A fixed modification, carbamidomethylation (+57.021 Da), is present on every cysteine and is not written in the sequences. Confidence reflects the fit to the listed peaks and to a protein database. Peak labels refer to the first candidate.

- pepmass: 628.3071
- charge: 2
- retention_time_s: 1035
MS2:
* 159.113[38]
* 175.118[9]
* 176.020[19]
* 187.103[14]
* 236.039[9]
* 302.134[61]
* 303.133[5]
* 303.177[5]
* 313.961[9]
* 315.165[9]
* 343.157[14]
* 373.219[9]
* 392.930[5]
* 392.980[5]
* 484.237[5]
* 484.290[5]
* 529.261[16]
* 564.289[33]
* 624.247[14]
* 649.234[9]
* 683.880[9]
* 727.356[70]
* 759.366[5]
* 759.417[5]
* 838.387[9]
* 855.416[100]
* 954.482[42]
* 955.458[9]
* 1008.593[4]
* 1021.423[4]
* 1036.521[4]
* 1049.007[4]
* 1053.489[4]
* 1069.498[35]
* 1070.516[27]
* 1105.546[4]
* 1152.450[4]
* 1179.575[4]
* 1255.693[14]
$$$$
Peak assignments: y1+ (175.118), y5+ (564.289), y6+ (727.356), y7+ (855.416), y8+ (954.482), y9+ (1069.498), b3+ (302.134), b5+ (529.261), y7-NH3+ (838.387), a2+ (159.113)
Candidates:
* SVDVQYGNFAR, probability 99%
Molecular formula: C55H82N16O18 | Bonds covered: 6 of 10 | Stretches of unproven order: S1-V2, G7-A10

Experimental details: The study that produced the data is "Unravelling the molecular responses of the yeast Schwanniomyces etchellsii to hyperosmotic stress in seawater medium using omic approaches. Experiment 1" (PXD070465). Experimental condition: organism: Schwanniomyces etchellsii; strain: CECT 11406; material: yeast cells. Proteolytic enzyme: trypsin. Tandem mass spectra were obtained on TripleTOF 6600+.